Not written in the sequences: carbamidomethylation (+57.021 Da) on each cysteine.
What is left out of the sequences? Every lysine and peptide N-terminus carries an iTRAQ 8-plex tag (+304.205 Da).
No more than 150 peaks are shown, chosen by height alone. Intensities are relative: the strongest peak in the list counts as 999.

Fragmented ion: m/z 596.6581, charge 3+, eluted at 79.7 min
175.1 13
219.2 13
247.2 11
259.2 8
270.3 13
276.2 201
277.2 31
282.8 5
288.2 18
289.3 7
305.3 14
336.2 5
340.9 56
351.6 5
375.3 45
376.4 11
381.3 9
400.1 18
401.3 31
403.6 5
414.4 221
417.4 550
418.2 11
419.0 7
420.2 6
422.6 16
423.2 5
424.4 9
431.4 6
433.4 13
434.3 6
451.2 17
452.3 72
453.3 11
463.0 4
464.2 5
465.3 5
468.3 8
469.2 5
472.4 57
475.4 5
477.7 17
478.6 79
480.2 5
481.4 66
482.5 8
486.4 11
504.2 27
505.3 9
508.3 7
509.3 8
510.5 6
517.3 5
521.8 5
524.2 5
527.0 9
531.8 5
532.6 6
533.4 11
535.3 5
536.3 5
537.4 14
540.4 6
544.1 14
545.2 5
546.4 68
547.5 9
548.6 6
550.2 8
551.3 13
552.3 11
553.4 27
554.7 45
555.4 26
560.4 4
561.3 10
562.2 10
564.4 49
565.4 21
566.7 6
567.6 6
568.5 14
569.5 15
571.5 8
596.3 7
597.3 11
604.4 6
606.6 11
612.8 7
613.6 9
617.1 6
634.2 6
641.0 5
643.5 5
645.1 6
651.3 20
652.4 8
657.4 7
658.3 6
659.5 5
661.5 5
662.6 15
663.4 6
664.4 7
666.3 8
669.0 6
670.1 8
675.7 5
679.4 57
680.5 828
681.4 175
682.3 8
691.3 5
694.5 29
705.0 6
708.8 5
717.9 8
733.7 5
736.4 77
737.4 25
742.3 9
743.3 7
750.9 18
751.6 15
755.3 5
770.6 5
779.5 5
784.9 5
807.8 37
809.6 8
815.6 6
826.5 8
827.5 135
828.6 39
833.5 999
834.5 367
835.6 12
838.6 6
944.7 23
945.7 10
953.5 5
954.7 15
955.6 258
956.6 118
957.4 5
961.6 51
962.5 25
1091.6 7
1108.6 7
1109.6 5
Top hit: FEVFQPGDYIIR [99%]
Chemical formula: C78[13C]7H126N19[15N]O22
Calculated mass: 1786.9561 Da
Precursor error: -2.0 ppm
Backbone bonds with an ion: 8 of 11
Neutral mass: 1786.952 Da
Assigned peaks:
- 401.3: y(3)+
- 414.4: b(4)++
- 417.4: y(7)++
- 452.3: b(1)+
- 453.3: b(1)+ M+1
- 472.4: y(8)-H2O++
- 481.4: y(8)++
- 553.4: a(2)+
- 554.7: y(9)++
- 564.4: y(4)+
- 565.4: y(4)+ M+1
- 679.4: y(5)+
- 680.5: b(3)+
- 681.4: b(3)+ M+1
- 694.5: b(9)++
- 736.4: y(6)+
- 737.4: y(6)+ M+1
- 827.5: b(4)+
- 828.6: b(4)+ M+1
- 833.5: y(7)+
- 834.5: y(7)+ M+1
- 955.6: b(5)+
- 956.6: b(5)+ M+1
- 961.6: y(8)+
- 962.5: y(8)+ M+1

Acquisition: Source organism: Rattus rattus. Experimental condition: material: INS-1E insulinoma cells; strain: INS-1E. Digestion enzyme: trypsin. Instrument: LTQ Orbitrap Velos (fragmentation by CID). Low-resolution MS/MS; allow 0.5 m/z on fragment masses.